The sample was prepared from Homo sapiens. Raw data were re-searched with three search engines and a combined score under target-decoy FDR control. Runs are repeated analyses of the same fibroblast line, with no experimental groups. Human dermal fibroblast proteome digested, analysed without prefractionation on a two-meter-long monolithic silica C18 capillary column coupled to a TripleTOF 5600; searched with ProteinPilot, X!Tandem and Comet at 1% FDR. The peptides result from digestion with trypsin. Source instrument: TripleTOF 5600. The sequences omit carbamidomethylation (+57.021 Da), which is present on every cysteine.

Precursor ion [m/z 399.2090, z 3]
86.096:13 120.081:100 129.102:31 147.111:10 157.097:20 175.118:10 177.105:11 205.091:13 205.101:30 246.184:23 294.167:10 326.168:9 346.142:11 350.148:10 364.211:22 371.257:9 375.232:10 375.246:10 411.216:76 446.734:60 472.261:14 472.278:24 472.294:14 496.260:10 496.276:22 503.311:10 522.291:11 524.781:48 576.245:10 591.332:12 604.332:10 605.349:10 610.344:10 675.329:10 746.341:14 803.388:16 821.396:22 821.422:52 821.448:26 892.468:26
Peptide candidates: {"FGVAPDHPEVK": 0.99}
Modified residues: none
Calculated mass: 1194.6033 Da
Protein's organism: Homo sapiens
Precursor neutral mass: 1194.605 Da
Order not shown by the fragments: D6-H7
Annotated peaks:
120.081 imm. F
147.111 y1
177.105 a2
205.101 b2
246.184 y2
350.148 int(PDH)
375.232 y3
411.216 y7^2
446.734 y8^2
472.261 b5
472.278 y4
496.260 y9^2
524.781 y10^2
576.245 int(PDHPE)
591.332 y5-18
803.388 b8-18
821.396 b8
821.422 y7
892.468 y8